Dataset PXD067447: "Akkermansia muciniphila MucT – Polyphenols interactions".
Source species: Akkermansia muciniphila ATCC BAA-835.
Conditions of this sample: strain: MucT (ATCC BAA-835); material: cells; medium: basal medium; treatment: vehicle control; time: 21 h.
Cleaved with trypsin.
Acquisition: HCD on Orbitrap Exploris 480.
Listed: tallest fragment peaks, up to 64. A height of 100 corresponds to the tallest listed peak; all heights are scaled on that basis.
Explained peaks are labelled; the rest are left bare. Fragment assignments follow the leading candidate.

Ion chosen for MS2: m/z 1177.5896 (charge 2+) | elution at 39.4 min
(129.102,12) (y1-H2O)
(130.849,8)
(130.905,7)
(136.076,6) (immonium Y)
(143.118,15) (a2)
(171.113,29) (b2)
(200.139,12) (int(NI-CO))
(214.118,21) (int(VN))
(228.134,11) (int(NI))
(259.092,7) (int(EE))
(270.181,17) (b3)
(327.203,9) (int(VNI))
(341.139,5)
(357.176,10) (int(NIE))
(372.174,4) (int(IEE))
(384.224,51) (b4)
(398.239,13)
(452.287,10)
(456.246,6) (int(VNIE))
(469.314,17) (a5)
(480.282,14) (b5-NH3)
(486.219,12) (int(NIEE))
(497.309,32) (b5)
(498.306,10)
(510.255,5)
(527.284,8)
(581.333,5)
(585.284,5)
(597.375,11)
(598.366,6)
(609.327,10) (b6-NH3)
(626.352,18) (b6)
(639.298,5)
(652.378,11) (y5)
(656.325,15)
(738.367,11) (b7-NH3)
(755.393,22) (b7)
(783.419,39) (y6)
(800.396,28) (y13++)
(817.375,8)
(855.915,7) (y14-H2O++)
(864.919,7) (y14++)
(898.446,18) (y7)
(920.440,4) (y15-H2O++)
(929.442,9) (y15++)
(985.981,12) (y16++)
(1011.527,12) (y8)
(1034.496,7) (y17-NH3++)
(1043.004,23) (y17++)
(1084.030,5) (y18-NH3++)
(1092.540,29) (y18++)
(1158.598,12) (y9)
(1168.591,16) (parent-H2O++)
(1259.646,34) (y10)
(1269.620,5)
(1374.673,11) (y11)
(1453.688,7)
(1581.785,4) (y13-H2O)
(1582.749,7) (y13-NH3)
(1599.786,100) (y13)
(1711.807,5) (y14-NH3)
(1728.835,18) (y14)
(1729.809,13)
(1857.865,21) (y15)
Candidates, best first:
1. AVVNIEEPQDTFLDMSRYVK, probability 0.99
Molecular formula: C104H164N26O34S
Share of listed intensity explained: 84%
Bonds covered: 13 of 19
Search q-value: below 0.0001
Protein match: Beta-galactosidase (Amuc_0771, B2UQ71)
Species: Akkermansia muciniphila
Precursor neutral mass: 2353.165 Da